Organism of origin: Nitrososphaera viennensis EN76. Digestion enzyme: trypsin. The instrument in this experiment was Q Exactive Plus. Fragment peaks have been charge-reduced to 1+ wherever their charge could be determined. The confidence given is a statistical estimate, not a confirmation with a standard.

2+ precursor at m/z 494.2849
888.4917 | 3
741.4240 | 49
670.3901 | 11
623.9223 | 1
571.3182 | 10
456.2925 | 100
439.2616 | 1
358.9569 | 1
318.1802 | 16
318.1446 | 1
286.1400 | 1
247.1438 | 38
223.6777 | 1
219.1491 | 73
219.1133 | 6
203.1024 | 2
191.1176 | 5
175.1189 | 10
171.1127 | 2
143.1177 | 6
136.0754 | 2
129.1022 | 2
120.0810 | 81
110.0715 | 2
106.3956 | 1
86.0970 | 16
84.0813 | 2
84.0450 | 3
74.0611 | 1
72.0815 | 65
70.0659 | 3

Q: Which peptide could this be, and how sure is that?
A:
* VFAVDPAIR: 0.99

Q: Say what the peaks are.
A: y1 (175.1189), y4 (456.2925), y5 (571.3182), y6 (670.3901), y7 (741.4240), y8 (888.4917), b2 (247.1438), b3 (318.1802), y4-NH3 (439.2616), a2 (219.1491), internal AV-CO (143.1177), internal AV (171.1127), internal FA-CO (191.1176), internal FA (219.1133), internal AVD (286.1400), imm P (70.0659), imm V (72.0815), imm L/I (86.0970), imm F (120.0810)

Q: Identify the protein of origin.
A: Roadblock/LAMTOR2 domain-containing protein (NVIE_013800, A0A060HG61), residues 11 to 19.

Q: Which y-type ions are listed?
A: y1, y4, y5, y6, y7 and y8.

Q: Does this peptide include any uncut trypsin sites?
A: None.